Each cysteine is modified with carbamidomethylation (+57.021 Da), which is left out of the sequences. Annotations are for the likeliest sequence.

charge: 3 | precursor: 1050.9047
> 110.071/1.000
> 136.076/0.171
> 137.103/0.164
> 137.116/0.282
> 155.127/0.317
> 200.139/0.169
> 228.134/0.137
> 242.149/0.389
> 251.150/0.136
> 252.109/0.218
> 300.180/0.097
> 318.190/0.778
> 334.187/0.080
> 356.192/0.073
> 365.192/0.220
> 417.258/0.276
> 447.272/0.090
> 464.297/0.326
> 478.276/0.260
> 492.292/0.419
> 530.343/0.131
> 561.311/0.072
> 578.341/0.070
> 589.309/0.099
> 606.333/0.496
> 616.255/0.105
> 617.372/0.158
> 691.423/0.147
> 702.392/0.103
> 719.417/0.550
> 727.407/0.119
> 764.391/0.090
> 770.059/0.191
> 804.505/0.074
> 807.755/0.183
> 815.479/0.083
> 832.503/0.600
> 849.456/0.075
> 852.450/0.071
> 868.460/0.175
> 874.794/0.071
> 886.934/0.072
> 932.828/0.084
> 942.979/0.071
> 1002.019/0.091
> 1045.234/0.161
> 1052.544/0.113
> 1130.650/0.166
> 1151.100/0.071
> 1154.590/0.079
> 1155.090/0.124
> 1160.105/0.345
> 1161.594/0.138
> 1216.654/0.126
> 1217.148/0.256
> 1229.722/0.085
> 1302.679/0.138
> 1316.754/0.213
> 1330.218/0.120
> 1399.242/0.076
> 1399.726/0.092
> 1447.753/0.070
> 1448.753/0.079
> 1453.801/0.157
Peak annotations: 155.127: y1; 318.190: y2; 417.258: y3; 530.343: y4; 617.372: y5; 1130.650: y10; 1229.722: y11; 1316.754: y12; 1453.801: y13; 727.407: y13^2; 1160.105: y21^2; 1216.654: y22^2; 1330.218: y24^2; 242.149: b3; 492.292: b5; 606.333: b6; 719.417: b7; 832.503: b8; 1447.753: b14; 849.456: b16^2; 1154.590: b22^2; 137.116: y1-H2O; 300.180: y2-H2O; 1151.100: y21-H2O^2; 589.309: b6-NH3; 702.392: b7-NH3; 815.479: b8-NH3; 1002.019: b19-H2O^2; 1302.679: b25-NH3^2; 464.297: a5; 578.341: a6; 691.423: a7; 804.505: a8; 1045.234: precursor-NH3^3; 200.139: internal NI-CO; 228.134: internal NI; 251.150: internal LH; 252.109: internal HN; 365.192: internal LHN; 478.276: internal LLHN; 616.255: internal PSQSTD; 110.071: immonium H; 136.076: immonium Y; 1155.090: b22^2 13C; 1217.148: y22^2 13C; 1448.753: b14 13C
Putative peptide: AGLLHNILPSQSTDLHHSVGTELLSLVYK[Label:13C(6)15N(2)] - near certain, 99%
Chemical formula: C135[13C]6H228N36[15N]2O43
Calculated monoisotopic mass: 3149.6964 Da
Bonds covered: 16 of 28
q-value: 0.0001

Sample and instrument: The sample originates from Homo sapiens. The peptides result from digestion with trypsin. For these measurements the instrument was Q Exactive and fragmentation was done by HCD.